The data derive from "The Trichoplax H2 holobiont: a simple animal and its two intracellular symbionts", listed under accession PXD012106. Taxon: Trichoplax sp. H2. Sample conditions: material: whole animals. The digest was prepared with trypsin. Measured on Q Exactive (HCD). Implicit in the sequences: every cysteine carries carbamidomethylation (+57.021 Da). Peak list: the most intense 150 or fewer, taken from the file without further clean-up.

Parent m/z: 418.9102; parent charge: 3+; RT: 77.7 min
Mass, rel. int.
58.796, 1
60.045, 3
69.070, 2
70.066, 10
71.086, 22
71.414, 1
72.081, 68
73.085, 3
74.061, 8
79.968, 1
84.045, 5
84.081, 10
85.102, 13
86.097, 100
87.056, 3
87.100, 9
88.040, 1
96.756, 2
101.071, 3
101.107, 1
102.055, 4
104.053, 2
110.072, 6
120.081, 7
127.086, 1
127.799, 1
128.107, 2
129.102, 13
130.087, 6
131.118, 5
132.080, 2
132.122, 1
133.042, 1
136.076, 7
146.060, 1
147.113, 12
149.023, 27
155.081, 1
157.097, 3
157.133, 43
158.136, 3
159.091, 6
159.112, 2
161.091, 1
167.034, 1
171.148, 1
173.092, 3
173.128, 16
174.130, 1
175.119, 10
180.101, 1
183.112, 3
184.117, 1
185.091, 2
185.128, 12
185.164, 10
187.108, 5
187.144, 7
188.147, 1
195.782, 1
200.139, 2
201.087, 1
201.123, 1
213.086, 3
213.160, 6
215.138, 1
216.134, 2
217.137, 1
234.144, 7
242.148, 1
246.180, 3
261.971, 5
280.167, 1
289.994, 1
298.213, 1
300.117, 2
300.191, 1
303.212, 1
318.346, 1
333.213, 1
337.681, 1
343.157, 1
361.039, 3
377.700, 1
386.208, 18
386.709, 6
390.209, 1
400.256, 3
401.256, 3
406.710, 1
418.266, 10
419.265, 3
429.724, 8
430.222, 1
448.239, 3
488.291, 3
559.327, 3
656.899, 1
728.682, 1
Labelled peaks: 175.119 y1, 303.212 y2, 488.291 y5, 559.327 y6, 280.167 y6++, 337.681 y7++, 386.208 y8++, 429.724 y9++, 185.128 b2, 298.213 b3, 377.700 y8-NH3++, 157.133 a2, 157.097 int(SP-CO), 159.112 int(VS-CO), 185.091 int(SP), 185.164 int(IV-CO), 187.108 int(VS), 200.139 int(AK), 213.086 int(PD), 213.160 int(IV), 300.117 int(SPD), 300.191 int(IVS), 60.045 imm S, 70.066 imm P, 72.081 imm V, 84.081 imm K-NH3, 86.097 imm L/I, 88.040 imm D, 101.107 imm K, 73.085 imm V isotope, 87.100 imm L/I isotope, 158.136 a2 isotope, 386.709 y8++ isotope, 430.222 y9++ isotope
ID: AIIVSPDAGGAKR (99%)
Mods: none | Error: -0.3 ppm | Share of listed intensity explained: 58% | Order taken from the database: A1-I2, G9-A11